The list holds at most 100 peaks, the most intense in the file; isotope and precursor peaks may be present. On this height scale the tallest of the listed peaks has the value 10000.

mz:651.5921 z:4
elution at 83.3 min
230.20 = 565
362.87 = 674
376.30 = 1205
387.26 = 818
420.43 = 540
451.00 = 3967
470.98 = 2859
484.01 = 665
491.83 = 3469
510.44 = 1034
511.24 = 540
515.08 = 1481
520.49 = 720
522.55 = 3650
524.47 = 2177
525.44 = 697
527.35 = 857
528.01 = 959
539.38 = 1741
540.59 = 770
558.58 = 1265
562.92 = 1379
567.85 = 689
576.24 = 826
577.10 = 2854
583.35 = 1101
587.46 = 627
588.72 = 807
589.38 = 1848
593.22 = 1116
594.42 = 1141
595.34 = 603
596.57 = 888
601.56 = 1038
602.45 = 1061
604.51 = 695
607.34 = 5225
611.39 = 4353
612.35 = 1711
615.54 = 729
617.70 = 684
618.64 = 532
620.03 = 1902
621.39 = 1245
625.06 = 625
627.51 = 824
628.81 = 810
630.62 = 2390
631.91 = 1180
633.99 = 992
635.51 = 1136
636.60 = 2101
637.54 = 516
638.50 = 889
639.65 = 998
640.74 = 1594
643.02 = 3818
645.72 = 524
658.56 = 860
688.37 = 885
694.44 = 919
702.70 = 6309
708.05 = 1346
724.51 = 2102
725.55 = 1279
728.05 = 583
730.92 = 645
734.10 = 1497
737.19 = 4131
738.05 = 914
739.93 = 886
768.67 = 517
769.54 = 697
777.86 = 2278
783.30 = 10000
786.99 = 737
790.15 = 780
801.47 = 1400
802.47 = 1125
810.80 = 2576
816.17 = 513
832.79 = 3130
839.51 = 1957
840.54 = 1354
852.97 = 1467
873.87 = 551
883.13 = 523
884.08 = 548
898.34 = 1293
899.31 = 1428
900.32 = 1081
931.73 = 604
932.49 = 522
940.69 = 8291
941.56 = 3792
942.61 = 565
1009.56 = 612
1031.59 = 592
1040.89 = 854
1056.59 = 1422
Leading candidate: (tmt)-K(tmt)PTDGASSSN(deam)C(cam)VTDISHLVR
How sure: 60%
Peak annotations: y(6)²⁺ at 362.87 | y(3) at 387.26 | y(7)²⁺ at 420.43 | b(4)²⁺ at 451.00 | b(6)²⁺ at 515.08 | y(4) at 524.47 | y(4) 13C at 525.44 | b(7)²⁺ at 558.58 | b(1) at 587.46 | y(5)-NH3 at 594.42 | y(17)³⁺ at 607.34 | y(5) at 611.39 | y(5) 13C at 612.35 | b(10)²⁺ at 702.70 | y(6) at 724.51 | y(6) 13C at 725.55 | b(11)²⁺ at 783.30 | b(12)²⁺ at 832.79 | y(7) at 839.51 | y(7) 13C at 840.54 | b(13)²⁺ at 883.13 | b(14)²⁺ or y(8) at 940.69 | b(16)-H2O²⁺ at 1031.59

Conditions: Sample organism: Homo sapiens. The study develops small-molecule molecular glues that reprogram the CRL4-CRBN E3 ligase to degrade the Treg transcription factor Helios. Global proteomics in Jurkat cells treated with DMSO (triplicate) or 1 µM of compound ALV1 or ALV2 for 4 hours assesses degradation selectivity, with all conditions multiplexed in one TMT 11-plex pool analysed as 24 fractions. The protease used was trypsin. Precursors were fragmented using CID; instrument: Orbitrap Fusion Lumos. Fragments were measured at unit resolution, so match them within 0.5 m/z.